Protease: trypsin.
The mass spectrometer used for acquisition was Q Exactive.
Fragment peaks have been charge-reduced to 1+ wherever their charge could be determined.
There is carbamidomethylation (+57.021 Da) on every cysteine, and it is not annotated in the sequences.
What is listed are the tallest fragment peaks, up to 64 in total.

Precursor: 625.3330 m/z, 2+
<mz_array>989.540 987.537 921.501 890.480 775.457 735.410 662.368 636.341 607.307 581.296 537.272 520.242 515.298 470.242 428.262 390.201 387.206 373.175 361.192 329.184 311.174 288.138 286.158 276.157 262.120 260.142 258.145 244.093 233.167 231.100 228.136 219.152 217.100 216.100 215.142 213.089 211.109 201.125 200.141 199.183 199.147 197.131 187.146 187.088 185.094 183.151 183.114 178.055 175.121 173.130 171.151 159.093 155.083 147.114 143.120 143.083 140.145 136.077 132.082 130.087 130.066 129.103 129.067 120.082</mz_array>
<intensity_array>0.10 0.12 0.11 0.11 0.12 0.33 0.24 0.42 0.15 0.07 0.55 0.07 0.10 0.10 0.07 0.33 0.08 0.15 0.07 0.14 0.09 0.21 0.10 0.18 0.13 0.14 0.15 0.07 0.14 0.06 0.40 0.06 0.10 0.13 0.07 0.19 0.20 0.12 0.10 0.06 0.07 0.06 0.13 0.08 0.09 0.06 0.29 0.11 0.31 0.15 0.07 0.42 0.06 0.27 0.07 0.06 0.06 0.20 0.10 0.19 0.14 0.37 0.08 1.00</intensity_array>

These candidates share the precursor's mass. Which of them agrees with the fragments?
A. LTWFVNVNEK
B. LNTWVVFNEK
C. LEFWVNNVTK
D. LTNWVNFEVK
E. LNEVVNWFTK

Answer: B

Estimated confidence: high, 99%
Annotation: {"y1": 147.114, "y2": 276.157, "y3": 390.201, "y4": 537.272, "y5": 636.341, "y6": 735.410, "b2": 228.136, "b3": 329.184, "y1-H2O": 129.103, "y1-NH3": 130.087, "y2-H2O": 258.145, "y3-NH3": 373.175, "y4-NH3": 520.242, "b2-NH3": 211.109, "b3-H2O": 311.174, "a2": 200.141, "int. VV-CO": 171.151, "int. VV": 199.147, "int. NT": 216.100, "int. NE": 244.093, "int. TW-CO": 260.142, "int. FN": 262.120, "int. WV": 286.158, "int. TW": 288.138, "int. VFN": 361.192, "int. TWV": 387.206, "immonium F": 120.082, "immonium W": 159.093}